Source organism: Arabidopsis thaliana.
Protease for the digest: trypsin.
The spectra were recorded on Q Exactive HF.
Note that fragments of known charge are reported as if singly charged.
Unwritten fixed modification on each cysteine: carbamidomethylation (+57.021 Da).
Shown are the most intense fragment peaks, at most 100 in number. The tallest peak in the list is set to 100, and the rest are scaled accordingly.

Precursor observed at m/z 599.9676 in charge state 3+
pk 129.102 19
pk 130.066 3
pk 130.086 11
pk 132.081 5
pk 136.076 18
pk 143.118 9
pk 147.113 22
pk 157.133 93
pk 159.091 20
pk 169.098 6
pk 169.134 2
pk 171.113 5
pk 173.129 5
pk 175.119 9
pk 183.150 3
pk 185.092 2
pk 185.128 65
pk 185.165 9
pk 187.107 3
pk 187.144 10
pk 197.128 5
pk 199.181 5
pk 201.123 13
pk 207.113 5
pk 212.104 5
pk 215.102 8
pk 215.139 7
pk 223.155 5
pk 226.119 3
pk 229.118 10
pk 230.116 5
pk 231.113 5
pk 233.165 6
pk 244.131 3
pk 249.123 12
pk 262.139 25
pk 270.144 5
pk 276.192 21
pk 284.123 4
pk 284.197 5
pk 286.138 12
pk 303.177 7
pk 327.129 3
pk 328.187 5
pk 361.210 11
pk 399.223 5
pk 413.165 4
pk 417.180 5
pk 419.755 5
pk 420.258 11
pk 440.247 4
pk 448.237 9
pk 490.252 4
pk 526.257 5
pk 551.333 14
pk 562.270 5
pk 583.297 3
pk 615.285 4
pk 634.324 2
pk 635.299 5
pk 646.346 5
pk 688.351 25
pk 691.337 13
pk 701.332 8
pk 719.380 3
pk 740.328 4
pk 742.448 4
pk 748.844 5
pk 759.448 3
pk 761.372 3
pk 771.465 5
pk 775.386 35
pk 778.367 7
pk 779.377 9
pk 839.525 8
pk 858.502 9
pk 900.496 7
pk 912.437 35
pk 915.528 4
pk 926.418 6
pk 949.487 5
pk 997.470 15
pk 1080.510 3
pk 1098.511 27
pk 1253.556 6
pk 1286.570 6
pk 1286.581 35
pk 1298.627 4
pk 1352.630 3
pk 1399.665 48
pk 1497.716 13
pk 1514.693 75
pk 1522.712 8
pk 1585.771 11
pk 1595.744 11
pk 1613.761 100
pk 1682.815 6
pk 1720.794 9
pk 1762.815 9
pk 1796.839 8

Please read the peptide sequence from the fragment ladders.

Neutral mass 1796.881 Da (precursor m/z 599.9676, 3+).

With water plus a proton (19.018) as the starting point, the y ladder from the C-terminus reads:
y1 147.113: +128.095 = K
y2 262.139: +115.026 = D
y3 361.210: +99.071 = V
y4 490.252: +129.042 = E
y6 688.351: +198.099 = perhaps P + T (order unknown)
y7 775.386: +87.035 = S
y8 912.437: +137.051 = H
y9 1098.511: +186.074 = W
y11 1286.581: +188.070 = perhaps G + M, or S + T (order unknown)
y12 1399.665: +113.084 = L/I
y13 1514.693: +115.028 = D
y14 1613.761: +99.068 = V
Last y ion to whole peptide (MH+): 184.13 = perhaps A + L/I (order unknown)

b ladder, read from the N-terminal end, beginning with a proton (1.007):
b2 185.128: +184.121 = perhaps A + L/I (order unknown)
b3 284.197: +99.069 = V
b4 399.223: +115.026 = D

Partial sequence: [184.121 Da]VDL[188.070 Da]WHS[198.099 Da]EVDK. Each L may be isoleucine.

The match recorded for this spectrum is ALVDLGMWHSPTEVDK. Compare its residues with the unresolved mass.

184.121 Da is AL, whose residues add up to 184.121.
188.070 Da is GM, whose residues add up to 188.062.
198.099 Da is PT, whose residues add up to 198.100.
Whole peptide: calculated 1796.877 Da, measured 1796.881.

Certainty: very strong, 99%
Fragment matches:
129.102 y1-H2O
130.086 y1-NH3
143.118 int. LG-CO
147.113 y1
157.133 a2
159.091 imm(W)
171.113 int. LG
185.092 int. SP
185.128 b2
187.107 int. VD-CO
201.123 int. DL-CO
215.102 int. VD
229.118 int. DL
244.131 y2-H2O
262.139 y2
284.197 b3
286.138 int. DLG
328.187 int. LVD
361.210 y3
399.223 b4
417.180 int. DLGM
490.252 y4
615.285 y10^2+
688.351 y6
691.337 y12-H2O^2+
748.844 y13-H2O^2+
775.386 y7
912.437 y8
1080.510 y9-H2O
1098.511 y9
1286.581 y11
1399.665 y12
1514.693 y13
1595.744 y14-H2O
1613.761 y14